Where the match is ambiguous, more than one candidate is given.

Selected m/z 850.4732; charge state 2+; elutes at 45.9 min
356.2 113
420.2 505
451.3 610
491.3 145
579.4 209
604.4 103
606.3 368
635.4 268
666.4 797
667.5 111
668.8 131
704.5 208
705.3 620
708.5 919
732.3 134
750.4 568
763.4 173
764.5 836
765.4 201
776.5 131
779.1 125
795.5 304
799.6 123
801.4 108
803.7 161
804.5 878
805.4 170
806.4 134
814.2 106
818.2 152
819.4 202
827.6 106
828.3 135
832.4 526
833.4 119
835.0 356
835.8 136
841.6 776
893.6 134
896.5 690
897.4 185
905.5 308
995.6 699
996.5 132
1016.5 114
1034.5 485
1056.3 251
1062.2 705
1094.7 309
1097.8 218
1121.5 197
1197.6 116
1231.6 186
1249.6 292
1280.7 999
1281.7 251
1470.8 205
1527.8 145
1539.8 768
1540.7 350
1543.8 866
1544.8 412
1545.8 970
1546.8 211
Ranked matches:
#1 (+304.21)-N(+0.98)GEVVTESQK(+304.21) - 99%
Modified residues: a TMTpro tag on the N-terminus, deamidation on N1 and a TMTpro tag on K10
Bonds covered: 8 of 9
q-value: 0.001
Species: Homo sapiens
Neutral mass: 1698.932 Da
Order not fixed by the main ion series: G2-E3
Peak identities:
356.2 113 ?
420.2 505 b1
451.3 610 y1
491.3 145 ?
579.4 209 y2
604.4 103 ?
606.3 368 b3
635.4 268 ?
666.4 797 y3
667.5 111 y3 13C
668.8 131 ?
704.5 208 ?
705.3 620 b4
708.5 919 ?
732.3 134 ?
750.4 568 ?
763.4 173 ?
764.5 836 ?
765.4 201 ?
776.5 131 ?
779.1 125 ?
795.5 304 y4
799.6 123 ?
801.4 108 ?
803.7 161 ?
804.5 878 b5
805.4 170 b5 13C
806.4 134 ?
814.2 106 ?
818.2 152 ?
819.4 202 ?
827.6 106 ?
828.3 135 ?
832.4 526 ?
833.4 119 ?
835.0 356 ?
835.8 136 ?
841.6 776 parent-H2O^2+
893.6 134 ?
896.5 690 y5
897.4 185 y5 13C
905.5 308 b6
995.6 699 y6
996.5 132 y6 13C
1016.5 114 b7-H2O
1034.5 485 b7
1056.3 251 ?
1062.2 705 ?
1094.7 309 y7
1097.8 218 ?
1121.5 197 b8
1197.6 116 ?
1231.6 186 b9-H2O
1249.6 292 b9
1280.7 999 y9
1281.7 251 y9 13C
1470.8 205 ?
1527.8 145 ?
1539.8 768 ?
1540.7 350 ?
1543.8 866 ?
1544.8 412 ?
1545.8 970 ?
1546.8 211 ?

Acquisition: The sample was prepared from Homo sapiens. Experimental condition: strain: neuroblastoma cell line expressing inducible ALK-BirA*; material: cells; extract: streptavidin pull-down of biotinylated proteins. The digest was prepared with trypsin. The peptide ions were fragmented by CID; the mass spectrometer was Orbitrap Fusion Lumos. MS2 resolution: low (0.5 m/z tolerance).